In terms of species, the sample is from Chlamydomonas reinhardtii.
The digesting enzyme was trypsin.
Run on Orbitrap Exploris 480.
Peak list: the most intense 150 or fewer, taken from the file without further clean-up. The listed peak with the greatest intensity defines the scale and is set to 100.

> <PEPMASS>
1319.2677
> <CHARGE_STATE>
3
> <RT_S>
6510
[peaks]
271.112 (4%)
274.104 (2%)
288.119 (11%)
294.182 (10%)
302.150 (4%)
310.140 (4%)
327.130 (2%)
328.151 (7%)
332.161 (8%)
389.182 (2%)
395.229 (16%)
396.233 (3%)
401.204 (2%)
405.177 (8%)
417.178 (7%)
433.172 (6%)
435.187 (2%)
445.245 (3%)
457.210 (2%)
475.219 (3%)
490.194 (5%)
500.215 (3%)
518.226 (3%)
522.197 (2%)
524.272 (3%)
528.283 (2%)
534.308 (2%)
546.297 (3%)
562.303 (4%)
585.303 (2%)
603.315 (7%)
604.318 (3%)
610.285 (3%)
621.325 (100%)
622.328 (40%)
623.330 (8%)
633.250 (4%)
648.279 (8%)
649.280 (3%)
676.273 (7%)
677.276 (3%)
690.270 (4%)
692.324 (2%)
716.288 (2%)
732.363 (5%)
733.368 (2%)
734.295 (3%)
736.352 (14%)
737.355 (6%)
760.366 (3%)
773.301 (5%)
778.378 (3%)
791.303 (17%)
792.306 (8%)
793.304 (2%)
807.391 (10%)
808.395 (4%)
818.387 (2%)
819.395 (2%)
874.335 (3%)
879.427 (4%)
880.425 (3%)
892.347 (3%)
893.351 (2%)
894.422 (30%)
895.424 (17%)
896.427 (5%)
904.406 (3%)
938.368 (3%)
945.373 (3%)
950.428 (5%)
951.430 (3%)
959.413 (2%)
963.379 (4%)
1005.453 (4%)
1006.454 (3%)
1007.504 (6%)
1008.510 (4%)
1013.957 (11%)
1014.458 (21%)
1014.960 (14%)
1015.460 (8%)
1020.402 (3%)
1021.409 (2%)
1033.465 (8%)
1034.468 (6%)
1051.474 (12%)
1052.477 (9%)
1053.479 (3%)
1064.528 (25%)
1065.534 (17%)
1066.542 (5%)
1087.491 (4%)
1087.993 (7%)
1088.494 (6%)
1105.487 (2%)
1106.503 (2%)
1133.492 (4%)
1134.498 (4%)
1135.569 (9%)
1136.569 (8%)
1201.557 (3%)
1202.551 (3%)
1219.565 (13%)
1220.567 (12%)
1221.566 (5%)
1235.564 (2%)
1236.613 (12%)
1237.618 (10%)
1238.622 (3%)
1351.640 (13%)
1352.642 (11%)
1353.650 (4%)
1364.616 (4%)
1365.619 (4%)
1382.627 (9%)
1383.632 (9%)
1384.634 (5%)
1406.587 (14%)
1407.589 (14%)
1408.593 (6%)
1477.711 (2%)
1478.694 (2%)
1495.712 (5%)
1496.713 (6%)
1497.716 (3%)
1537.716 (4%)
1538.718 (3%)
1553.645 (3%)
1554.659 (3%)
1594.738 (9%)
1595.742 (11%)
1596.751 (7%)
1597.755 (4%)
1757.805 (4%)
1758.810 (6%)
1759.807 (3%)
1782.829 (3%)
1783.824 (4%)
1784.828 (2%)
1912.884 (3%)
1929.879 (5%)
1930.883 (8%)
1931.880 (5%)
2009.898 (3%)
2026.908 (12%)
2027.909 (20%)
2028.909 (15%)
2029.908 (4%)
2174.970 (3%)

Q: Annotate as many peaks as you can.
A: y2 +FK 294.182, y3 +T 395.229, y4 +E 524.272, y5 +P 621.325, y6 +D 736.352, y7 +A 807.391, y8 +S 894.422, y9 +L 1007.504, y10 +G 1064.528, y11 +A 1135.569, y12 +T 1236.613, y13 +D 1351.640, y14 +W 1537.716, y15 +G 1594.738, y16 +Y 1757.805, y19++ +PGD 1013.957, y20++ +F 1087.491, b5 562.303, b7 +SE 778.378, b9 +GD 950.428, b10 +T 1051.474, b12 +PA 1219.565, b13 +Y 1382.627, b14 +L 1495.712, b17 +TGE 1782.829, b18 +F 1929.879, y5-H2O 603.315, b7-H2O 760.366, b10-H2O 1033.465, b12-H2O 1201.557, b13-H2O 1364.616, b14-H2O 1477.711, a5 534.308, internal-SEG 274.104, internal-TGE 288.119, internal-GPF 302.150, internal-PET-H2O 310.140, internal-PET 328.151, internal-PFS 332.161, internal-GPFS 389.182, internal-LTGE 401.204, internal-FPGD 417.178, internal-PGDY 433.172, internal-TGEF 435.187, internal-PAYL 445.245, internal-PETF 475.219, internal-PGDYG 490.194, internal-PFSEG 518.226, internal-DYGW 522.197, internal-PAYLT 546.297, internal-PFSEGD 633.250, internal-PGDYGW 676.273, y3 M+1 396.233, y5-H2O M+1 604.318, y5 M+1 622.328, y5 M+2 623.330, internal-PGDYGW M+1 677.276, y6 M+1 737.355, y7 M+1 808.395, y8 M+1 895.424, y8 M+2 896.427, b9 M+1 951.430, y9 M+1 1008.510, y19++ M+1 1014.458, y19++ M+2 1014.960, y19++ M+3 1015.460, b10-H2O M+1 1034.468, b10 M+1 1052.477, b10 M+2 1053.479, y10 M+1 1065.534, y10 M+2 1066.542, y20++ M+1 1087.993, y20++ M+2 1088.494, y11 M+1 1136.569, b12-H2O M+1 1202.551, b12 M+1 1220.567, b12 M+2 1221.566, y12 M+1 1237.618, y12 M+2 1238.622, y13 M+1 1352.642, y13 M+2 1353.650, b13-H2O M+1 1365.619, b13 M+1 1383.632, b13 M+2 1384.634, b14 M+1 1496.713, b14 M+2 1497.716, y14 M+1 1538.718, y15 M+1 1595.742, y15 M+2 1596.751, y15 M+3 1597.755, y16 M+1 1758.810, y16 M+2 1759.807, b17 M+1 1783.824, b17 M+2 1784.828, b18 M+1 1930.883, b18 M+2 1931.880

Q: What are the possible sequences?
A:
- FLGPFSEGDTPAYLTGEFPGDYGWDTAGLSADPETFK 99%

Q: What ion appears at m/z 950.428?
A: m/z 950.428 = b9; the first 9 residues (FLGPFSEGD), charge 1+.

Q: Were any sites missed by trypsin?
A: Missed sites: 0.